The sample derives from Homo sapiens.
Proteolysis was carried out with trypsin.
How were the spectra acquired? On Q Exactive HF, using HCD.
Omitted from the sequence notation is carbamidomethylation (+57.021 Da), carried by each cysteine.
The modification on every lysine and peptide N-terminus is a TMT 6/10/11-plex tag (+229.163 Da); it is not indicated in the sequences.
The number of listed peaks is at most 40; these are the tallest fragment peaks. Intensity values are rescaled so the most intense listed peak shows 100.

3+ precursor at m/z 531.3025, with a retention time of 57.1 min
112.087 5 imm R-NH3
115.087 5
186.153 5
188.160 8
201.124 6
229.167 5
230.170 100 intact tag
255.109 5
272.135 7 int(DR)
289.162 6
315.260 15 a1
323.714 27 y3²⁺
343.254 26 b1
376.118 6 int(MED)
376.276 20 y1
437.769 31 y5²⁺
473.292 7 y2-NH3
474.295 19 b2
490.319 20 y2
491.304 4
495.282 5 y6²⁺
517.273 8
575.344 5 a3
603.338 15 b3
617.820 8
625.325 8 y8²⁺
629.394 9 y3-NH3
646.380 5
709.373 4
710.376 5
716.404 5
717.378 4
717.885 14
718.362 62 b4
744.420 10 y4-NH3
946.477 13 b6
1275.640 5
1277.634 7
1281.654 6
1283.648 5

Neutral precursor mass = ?
The value is 1590.886 Da, the product of (m/z − 1.00728) and 3.

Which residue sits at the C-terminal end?
K = lysine.

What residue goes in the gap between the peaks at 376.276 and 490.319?
That is a gap of 114.043, so it matches asparagine (N) (residue mass 114.043).

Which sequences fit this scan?
- LMEDLDRNK, 99%

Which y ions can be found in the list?
y1, y2, y3, y5, y6 and y8.

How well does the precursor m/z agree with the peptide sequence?
Since the calculated m/z is 531.3008, the error works out to +3.2 ppm.

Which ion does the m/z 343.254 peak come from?
Peak at m/z 343.254, assigned b1: the first residue (L), charge 1+.

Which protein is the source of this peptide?
Protein S100-A6 (S100A6, P06703), residues 56 to 64.